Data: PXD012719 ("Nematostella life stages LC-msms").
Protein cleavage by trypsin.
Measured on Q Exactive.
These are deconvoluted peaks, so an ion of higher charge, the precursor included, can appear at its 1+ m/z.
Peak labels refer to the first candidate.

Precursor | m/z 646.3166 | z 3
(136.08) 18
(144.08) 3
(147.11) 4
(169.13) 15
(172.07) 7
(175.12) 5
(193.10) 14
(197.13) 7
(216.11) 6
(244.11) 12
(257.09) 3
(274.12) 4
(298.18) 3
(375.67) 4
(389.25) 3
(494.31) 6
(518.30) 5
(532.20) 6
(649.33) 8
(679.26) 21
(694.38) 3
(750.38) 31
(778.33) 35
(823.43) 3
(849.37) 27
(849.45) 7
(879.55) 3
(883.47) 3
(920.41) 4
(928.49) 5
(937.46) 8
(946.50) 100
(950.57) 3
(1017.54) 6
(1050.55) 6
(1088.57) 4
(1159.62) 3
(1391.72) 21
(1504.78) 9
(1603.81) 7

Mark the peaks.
{"y1 +R": 175.12, "y3 +TL": 389.25, "y4 +E": 518.30, "y5 +M": 649.33, "y6 +T": 750.38, "y7 +V": 849.45, "y8 +P": 946.50, "y9 +A": 1017.54, "y10 +A": 1088.57, "y11 +A": 1159.62, "b4": 532.20, "b5 +F": 679.26, "b6 +V": 778.33, "b7 +A": 849.37, "b8 +A": 920.41, "y8-18": 928.49, "y13-18^2": 694.38, "int(PV-28)": 169.13, "int(PV)": 197.13, "int(WG-28)": 216.11, "int(WG)": 244.11, "int(PVT)": 298.18}

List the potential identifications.
C[Carbamidomethyl]WGQFVAAAPVTMETLR
Match confidence: near certain

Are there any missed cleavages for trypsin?
No site was missed.